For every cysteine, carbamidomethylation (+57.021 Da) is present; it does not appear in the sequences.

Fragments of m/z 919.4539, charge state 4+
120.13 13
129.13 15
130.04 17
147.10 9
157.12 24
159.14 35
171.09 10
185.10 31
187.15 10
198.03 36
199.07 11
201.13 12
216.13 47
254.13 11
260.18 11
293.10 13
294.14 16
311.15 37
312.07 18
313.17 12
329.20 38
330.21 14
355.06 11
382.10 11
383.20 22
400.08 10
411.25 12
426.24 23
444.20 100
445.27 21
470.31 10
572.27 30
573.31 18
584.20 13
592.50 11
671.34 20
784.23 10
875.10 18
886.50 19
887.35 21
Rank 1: QSIVSPSSTTQSLGQSHNSPSSEFEWSQVKPSLK (high, 90%)
Bond coverage: 10 of 33
Fragment ions:
- y4, 444.20
- b2, 216.13
- b3, 329.20
- b3-H2O, 311.15
- b2-H2O, 198.03
- Imm-W, 159.14
- y5, 572.27
- y4-H2O, 426.24
- b9, 887.35
- y4 iso1, 445.27
- y6, 671.34
- y8, 886.50
- y15++, 875.10
- y1-NH3, 130.04
- y1-H2O, 129.13
- Imm-F, 120.13
- b4-NH3, 411.25
- y2, 260.18
- y1, 147.10

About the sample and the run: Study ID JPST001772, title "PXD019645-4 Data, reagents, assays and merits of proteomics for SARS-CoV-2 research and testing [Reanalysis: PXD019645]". Cell lysates digested, fractionated, analysed by LC-MS/MS on an Orbitrap Fusion Lumos. Protein digestion was performed with trypsin. Data were collected on Orbitrap Fusion Lumos. Fragments were measured at unit resolution, so match them within 0.5 m/z.